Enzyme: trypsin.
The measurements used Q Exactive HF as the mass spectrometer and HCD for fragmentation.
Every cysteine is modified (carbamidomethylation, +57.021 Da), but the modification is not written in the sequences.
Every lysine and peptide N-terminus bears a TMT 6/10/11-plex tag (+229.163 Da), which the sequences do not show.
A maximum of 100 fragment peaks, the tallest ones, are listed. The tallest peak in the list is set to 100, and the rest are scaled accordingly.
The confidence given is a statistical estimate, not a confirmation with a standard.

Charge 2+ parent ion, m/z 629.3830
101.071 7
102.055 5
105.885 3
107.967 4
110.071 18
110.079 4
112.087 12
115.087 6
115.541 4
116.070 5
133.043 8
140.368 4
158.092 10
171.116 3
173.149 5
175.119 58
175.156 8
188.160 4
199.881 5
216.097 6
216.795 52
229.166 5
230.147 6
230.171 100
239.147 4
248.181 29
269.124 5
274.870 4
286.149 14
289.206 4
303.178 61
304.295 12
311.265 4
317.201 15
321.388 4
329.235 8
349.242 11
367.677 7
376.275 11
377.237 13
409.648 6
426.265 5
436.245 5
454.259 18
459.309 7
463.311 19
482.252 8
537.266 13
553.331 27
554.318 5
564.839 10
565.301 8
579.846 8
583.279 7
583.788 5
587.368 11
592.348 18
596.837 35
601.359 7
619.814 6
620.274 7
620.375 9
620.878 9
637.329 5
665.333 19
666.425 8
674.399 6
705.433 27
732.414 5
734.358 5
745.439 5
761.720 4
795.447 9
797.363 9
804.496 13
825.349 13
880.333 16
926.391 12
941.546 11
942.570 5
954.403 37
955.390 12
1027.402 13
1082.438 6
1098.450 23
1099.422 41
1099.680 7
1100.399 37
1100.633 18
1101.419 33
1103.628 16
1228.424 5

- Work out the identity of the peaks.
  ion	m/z
intact tag	230.171
y4	705.433
b3	553.331
y2	463.311
y3	592.348
b2	454.259
immonium H	110.071
b1	317.201
y5	804.496
y6	941.546
y1	376.275
b5	795.447
precursor-NH3++	620.878
precursor-H2O++	620.375
b4	666.425
a2	426.265
immonium E	102.055
b2-H2O	436.245
a1	289.206

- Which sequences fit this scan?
  1. SHVIESK (99%)

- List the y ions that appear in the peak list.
  y1, y2, y3, y4, y5 and y6.

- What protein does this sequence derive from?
  Golgin subfamily A member 4 (Golga4, Q5U4E6), residues 1942 to 1948.

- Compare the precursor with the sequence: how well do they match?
  The calculated m/z comes out at 629.3820, for an error of +1.6 ppm.

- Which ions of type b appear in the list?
  b1, b2, b3, b4 and b5.